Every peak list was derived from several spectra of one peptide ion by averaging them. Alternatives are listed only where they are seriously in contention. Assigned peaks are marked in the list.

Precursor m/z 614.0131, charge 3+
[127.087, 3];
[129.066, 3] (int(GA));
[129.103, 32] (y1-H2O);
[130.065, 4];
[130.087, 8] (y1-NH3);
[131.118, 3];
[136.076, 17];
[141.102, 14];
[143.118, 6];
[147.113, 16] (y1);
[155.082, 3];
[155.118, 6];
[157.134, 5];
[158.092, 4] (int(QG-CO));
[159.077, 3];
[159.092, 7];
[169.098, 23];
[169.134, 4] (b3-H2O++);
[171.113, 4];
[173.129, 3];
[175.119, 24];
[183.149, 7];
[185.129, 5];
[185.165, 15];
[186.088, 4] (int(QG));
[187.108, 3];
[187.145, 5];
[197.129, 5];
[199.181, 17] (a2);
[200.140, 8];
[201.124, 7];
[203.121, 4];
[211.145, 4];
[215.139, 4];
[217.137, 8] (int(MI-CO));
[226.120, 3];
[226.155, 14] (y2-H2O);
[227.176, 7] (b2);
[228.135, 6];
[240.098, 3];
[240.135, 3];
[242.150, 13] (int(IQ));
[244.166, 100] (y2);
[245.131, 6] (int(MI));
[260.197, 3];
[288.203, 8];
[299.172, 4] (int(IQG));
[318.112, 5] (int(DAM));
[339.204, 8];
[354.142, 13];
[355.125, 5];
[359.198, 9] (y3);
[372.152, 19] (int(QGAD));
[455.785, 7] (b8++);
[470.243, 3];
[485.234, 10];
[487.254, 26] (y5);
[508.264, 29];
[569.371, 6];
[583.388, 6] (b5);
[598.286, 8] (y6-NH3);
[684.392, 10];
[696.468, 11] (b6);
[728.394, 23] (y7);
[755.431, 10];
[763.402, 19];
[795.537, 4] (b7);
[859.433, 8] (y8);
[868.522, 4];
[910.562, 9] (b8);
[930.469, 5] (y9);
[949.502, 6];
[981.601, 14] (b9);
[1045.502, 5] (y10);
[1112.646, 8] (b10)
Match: IIKLDLVDAMIQGADPK
ID confidence: 0.99
Mods: none; Chemical formula: C82H142N20O25S; Monoisotopic mass: 1839.0176 Da; Cleavages seen: 11 of 16; Protein match: Dihydroxy-acid dehydratase (ilvD, P05791); Residues the ladder does not order: K3-D5, I11-Q12, G13-A14

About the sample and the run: The biological source of the sample is Escherichia coli. The experiment used HCD for fragmentation.